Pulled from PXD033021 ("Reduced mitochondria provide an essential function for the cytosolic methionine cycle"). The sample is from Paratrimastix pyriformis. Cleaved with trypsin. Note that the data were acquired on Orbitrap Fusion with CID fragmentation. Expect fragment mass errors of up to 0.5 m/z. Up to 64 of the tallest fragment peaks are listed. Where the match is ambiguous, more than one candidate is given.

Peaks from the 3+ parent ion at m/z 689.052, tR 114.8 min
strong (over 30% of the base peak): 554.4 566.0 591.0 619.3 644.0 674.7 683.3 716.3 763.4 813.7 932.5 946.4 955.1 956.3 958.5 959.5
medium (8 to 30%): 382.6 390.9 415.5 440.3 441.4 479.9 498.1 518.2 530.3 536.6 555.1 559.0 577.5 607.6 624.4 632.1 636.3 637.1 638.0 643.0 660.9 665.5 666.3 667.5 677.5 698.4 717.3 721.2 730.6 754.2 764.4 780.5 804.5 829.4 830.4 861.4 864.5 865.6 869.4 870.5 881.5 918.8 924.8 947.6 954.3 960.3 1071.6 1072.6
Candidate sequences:
- [+229.1629]-DNAWIEILTPSRPPAR (99%)
Modified residues: a TMT 6/10/11-plex tag on the N-terminus; Bonds covered: 9 of 15; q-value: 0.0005; Species: Paratrimastix pyriformis; Order not shown by the fragments: D1-A3, P10-R12, P13-A15
Fragment assignments:
440.3	y(4)
780.5	y(7)
390.9	y(7)++
881.5	y(8)
498.1	y(9)++
554.4	y(10)++
619.3	y(11)++
530.3	b(3)
716.3	b(4)
829.4	b(5)
958.5	b(6)
1071.6	b(7)
813.7	b(12)++
946.4	b(15)++
698.4	b(4)-H2O
717.3	b(4) iso1
830.4	b(5) iso1
959.5	b(6) iso1
1072.6	b(7) iso1